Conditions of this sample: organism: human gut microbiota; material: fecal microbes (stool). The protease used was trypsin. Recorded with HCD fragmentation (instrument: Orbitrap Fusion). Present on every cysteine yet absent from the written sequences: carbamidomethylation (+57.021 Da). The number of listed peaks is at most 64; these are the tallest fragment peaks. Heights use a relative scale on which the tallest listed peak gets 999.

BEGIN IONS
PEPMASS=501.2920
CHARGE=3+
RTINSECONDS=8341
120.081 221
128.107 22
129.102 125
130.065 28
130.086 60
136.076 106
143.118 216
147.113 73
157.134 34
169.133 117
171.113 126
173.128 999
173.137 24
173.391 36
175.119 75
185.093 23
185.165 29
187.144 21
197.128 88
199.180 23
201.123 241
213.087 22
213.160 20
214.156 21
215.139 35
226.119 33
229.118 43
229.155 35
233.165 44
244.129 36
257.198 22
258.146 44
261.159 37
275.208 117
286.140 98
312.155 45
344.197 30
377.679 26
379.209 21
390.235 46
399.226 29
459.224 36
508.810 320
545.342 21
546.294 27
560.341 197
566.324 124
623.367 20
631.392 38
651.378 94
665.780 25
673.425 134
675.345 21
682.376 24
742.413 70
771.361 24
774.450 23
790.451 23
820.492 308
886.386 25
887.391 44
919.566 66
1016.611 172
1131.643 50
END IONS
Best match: SLGLDPVFLGIDKK [99%]
Mods: none
Theoretical neutral mass: 1500.8552 Da
Mass error: -0.7 ppm
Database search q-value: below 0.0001
Fragment assignments: 173.128 [a2], 508.810 [y9 2+], 820.492 [y7], 201.123 [b2], 120.081 [F immonium], 143.118 [int. LG-CO], 560.341 [y5], 1016.611 [y9], 673.425 [y6], 171.113 [int. LG], 129.102 [y1-H2O], 566.324 [y10 2+], 169.133 [int. PV-CO], 275.208 [y2], 286.140 [int. GLD], 651.378 [y12 2+], 197.128 [int. PV], 147.113 [y1], 919.566 [y8], 130.086 [y1-NH3], 1131.643 [y10], 390.235 [y3], 312.155 [int. DPV], 233.165 [int. FL-CO], 258.146 [b3], 229.118 [int. LD], 261.159 [int. FL], 244.129 [int. DK], 459.224 [int. DPVF], 344.197 [int. PVF], 399.226 [int. LGLD], 682.376 [b7], 185.093 [int. DP-CO], 213.087 [int. DP], 257.198 [y2-H2O]